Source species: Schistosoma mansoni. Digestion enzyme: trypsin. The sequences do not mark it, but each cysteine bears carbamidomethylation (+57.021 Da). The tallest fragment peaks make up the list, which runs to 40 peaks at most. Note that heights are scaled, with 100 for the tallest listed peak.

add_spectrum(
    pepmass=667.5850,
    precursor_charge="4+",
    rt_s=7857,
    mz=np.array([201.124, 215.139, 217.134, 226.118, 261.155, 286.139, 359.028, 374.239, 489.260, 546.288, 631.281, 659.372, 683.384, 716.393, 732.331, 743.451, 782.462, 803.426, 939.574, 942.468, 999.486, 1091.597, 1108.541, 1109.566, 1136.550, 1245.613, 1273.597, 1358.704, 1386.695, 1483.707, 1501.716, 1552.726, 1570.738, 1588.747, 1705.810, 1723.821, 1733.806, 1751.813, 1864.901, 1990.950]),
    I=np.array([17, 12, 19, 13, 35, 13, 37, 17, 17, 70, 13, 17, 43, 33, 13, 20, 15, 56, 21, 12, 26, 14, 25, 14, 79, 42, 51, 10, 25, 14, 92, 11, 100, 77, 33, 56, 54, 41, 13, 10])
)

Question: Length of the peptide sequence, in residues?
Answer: Residues: 24.

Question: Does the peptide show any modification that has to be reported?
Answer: Modifications to report: none.

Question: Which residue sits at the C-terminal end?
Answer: Lysine (K).

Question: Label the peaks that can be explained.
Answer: 261.155 y2 +NK, 374.239 y3 +I, 546.288 y5 +GD, 659.372 y6 +I, 716.393 y7 +G, 803.426 y8 +S, 631.281 b5, 732.331 b6 +T, 942.468 b8 +PL, 999.486 b9 +G, 1136.550 b10 +H, 1273.597 b11 +H, 1386.695 b12 +L, 1501.716 b13 +D, 1588.747 b14 +S, 1751.813 b15 +Y, 1864.901 b16 +L, 1483.707 b13-H2O, 1570.738 b14-H2O, 1733.806 b15-H2O, 1990.950 b18-H2O, 217.134 a2, 1245.613 a11, 1358.704 a12, 1723.821 a15, 201.124 internal-LS, 286.139 internal-IGD

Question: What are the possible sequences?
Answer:
  FPDRDTPLGHHLDSYLSGIGDINK 0.99

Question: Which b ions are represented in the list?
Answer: b5, b6, b8, b9, b10, b11, b12, b13, b14, b15 and b16.

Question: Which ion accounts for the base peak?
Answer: Identity of m/z 1570.738: b14-H2O - the first 14 residues (FPDRDTPLGHHLDS), charge 1+ after loss of water.